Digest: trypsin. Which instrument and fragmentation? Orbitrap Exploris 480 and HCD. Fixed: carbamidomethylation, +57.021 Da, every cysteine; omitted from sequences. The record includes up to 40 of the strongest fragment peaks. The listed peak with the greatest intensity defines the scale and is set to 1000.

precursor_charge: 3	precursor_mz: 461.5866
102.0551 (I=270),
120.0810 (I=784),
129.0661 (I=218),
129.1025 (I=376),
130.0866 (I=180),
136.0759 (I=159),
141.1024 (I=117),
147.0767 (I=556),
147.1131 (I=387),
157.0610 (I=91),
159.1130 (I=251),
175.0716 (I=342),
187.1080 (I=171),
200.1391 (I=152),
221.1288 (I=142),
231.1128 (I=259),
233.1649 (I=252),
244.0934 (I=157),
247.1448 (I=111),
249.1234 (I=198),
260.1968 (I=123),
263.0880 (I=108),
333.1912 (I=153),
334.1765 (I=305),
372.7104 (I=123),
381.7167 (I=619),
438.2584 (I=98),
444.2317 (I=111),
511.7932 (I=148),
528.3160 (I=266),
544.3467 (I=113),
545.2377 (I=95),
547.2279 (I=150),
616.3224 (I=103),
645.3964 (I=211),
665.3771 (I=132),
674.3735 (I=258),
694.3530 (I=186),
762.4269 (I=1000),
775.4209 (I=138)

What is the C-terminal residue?
K, lysine.

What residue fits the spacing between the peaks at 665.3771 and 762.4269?
They sit 97.0498 apart, and that matches proline (P) (residue mass 97.0528).

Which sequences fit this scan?
1. SSSVFIPHGPGAVK, probability 0.99

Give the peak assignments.
y1 147.1131, y3(2+) 159.1130, y6 528.3160, y7 665.3771, y7(2+) 333.1912, y8 762.4269, y8(2+) 381.7167, y9(2+) 438.2584, y10(2+) 511.7932, b2 175.0716, y1-18 129.1025, y1-17 130.0866, b2-18 157.0610, b3-18 244.0934, a2 147.0767, GA internal 129.0661, SV internal 187.1080, VF internal 247.1448, SVF internal 334.1765, imm(F) 120.0810

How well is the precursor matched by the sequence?
Against the calculated m/z of 461.5857, the error is +1.9 ppm.

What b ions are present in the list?
b2.

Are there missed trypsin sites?
No missed sites.